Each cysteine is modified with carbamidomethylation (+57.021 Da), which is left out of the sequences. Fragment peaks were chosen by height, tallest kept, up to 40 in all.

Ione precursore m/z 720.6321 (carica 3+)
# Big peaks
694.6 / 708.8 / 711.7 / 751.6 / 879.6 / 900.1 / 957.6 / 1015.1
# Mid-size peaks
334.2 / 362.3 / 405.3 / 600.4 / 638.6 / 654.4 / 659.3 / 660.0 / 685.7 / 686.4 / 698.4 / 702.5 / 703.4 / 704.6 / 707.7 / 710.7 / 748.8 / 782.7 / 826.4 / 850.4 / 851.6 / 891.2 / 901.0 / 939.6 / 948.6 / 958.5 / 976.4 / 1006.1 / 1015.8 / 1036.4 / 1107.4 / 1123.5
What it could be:
* MDDPTVMWSEDRFNECK (confidence 0.90)
Mods: only the fixed ones
Explained intensity: 57%
Bonds covered: 8 of 16
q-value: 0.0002
Precursor neutral mass: 2158.874 Da
Assignments:
- a3, 334.2
- b3, 362.3
- y14(3+), 600.4
- b11(2+), 654.4
- b6, 659.3
- y10(2+), 685.7
- y11(2+), 751.6
- y13(2+), 851.6
- y14(2+), 900.1
- y15-18(2+), 948.6
- y15(2+), 957.6
- b8, 976.4
- y16-18(2+), 1006.1
- y16(2+), 1015.1

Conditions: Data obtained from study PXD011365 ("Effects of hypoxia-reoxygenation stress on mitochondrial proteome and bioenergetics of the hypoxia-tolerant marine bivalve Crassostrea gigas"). The material is from Magallana gigas. Digestion enzyme: trypsin. The fragment scans are low resolution (about ±0.5 m/z).